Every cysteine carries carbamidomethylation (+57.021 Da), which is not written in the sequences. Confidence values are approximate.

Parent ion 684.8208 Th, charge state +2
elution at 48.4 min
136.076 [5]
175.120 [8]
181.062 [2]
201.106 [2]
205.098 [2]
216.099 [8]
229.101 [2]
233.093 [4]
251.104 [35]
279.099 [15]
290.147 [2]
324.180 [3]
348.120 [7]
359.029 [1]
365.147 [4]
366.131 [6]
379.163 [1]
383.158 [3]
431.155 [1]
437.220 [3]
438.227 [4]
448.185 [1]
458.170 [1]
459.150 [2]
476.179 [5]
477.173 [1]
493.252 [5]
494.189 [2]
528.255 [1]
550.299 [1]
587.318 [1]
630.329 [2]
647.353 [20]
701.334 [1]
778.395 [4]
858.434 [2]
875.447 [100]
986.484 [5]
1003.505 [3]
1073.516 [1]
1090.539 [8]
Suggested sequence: N(deam)YSQPMPLFDR [99%]
PTMs: deamidation on N1; Monoisotopic mass: 1367.6180 Da; Precursor error: +6.6 ppm; Bond coverage: 9 of 10; Observed mass: 1367.627 Da
Annotated peaks: 136.076 is Imm-Y; 175.120 is y1+; 201.106 is internal PM-CO; 216.099 is internal SQ; 229.101 is internal PM; 251.104 is a2+; 279.099 is b2+; 290.147 is y2+; 324.180 is y5++; 348.120 is b3-H2O+; 366.131 is b3+; 379.163 is internal YSQ; 437.220 is y3+; 438.227 is y7++; 476.179 is b4-H2O+; 493.252 is y8-H2O++; 494.189 is b4+; 550.299 is y4+; 630.329 is y5-NH3+; 647.353 is y5+; 701.334 is internal PMPLFD; 778.395 is y6+; 875.447 is y7+; 986.484 is y8-NH3+; 1003.505 is y8+; 1073.516 is y9-NH3+; 1090.539 is y9+

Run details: The analysed material came from Homo sapiens. Proteins were cut into peptides with trypsin. Note that fragmentation was by HCD.